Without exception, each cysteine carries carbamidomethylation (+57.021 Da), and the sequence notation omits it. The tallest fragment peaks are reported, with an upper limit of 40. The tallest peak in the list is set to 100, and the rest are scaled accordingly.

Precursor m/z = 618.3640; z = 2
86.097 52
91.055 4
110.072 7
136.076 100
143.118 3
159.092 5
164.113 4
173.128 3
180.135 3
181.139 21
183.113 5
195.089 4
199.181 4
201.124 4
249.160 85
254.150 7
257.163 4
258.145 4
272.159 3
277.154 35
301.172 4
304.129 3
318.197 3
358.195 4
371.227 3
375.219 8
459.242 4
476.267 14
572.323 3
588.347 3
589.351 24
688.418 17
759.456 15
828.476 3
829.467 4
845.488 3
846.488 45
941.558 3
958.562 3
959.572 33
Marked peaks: 181.14 = y(1) +R[Label:13C(6)]; 318.20 = y(2) +H; 375.22 = y(3) +G; 476.27 = y(4) +T; 589.35 = y(5) +L; 688.42 = y(6) +V; 759.46 = y(7) +A; 846.49 = y(8) +S; 959.57 = y(9) +L; 277.15 = b(2) +YL; 164.11 = y(1)-NH3; 301.17 = y(2)-NH3; 358.20 = y(3)-NH3; 459.24 = y(4)-NH3; 572.32 = y(5)-NH3; 371.23 = y(7)-H2O^2; 828.48 = y(8)-H2O; 829.47 = y(8)-NH3; 941.56 = y(9)-H2O; 249.16 = a(2); 173.13 = internal-LS-CO; 183.11 = internal-LS-H2O; 195.09 = internal-GH; 201.12 = internal-LS; 254.15 = internal-LSA-H2O; 258.15 = internal-SAV; 272.16 = internal-LSA; 86.10 = imm. L/I; 110.07 = imm. H; 136.08 = imm. Y
Top hit: YLLSAVLTGHR[Label:13C(6)] (prob. 0.99)
Modifications: a heavy SILAC label on R11; Chemical formula: C50[13C]6H92N16O15; Precursor mass error: +0.4 ppm; Matched intensity: 94%; Species: Homo sapiens; Precursor neutral mass: 1234.713 Da

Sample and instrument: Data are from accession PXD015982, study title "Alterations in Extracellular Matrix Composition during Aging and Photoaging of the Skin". The sample was prepared from Homo sapiens. Conditions of this sample: material: skin, hip; extract: cellular fraction (NaCl/CHAPS). Digest: trypsin. Instrument for these spectra: LTQ Orbitrap Velos.